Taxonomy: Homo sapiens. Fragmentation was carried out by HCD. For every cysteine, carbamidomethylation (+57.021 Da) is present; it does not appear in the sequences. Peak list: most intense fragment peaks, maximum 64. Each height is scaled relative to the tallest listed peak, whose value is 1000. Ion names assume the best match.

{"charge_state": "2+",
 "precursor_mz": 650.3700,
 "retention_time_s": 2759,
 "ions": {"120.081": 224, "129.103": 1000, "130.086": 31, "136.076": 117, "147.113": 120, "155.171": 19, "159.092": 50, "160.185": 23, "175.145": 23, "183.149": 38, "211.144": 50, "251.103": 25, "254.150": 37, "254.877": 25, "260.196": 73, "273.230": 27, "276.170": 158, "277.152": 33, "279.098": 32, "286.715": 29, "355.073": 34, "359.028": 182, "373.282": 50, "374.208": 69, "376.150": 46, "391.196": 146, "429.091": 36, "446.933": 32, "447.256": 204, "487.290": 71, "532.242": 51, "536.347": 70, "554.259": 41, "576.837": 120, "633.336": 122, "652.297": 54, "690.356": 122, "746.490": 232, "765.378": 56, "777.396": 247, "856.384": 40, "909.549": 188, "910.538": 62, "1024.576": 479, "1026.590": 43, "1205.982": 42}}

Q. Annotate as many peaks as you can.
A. [(147.113, "y1"), (260.196, "y2"), (373.282, "y3"), (536.347, "y4"), (746.490, "y6"), (909.549, "y7"), (1024.576, "y8"), (576.837, "y9^2+"), (276.170, "b2"), (391.196, "b3"), (554.259, "b4"), (129.103, "y1-H2O"), (130.086, "y1-NH3"), (183.149, "int. PI-CO"), (211.144, "int. PI"), (251.103, "int. DY-CO"), (279.098, "int. DY"), (374.208, "int. YPI"), (376.150, "int. DYP"), (487.290, "int. PIYL"), (120.081, "immonium F"), (136.076, "immonium Y")]

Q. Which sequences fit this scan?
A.
1. FKDYPIYLLK [secure, 99%]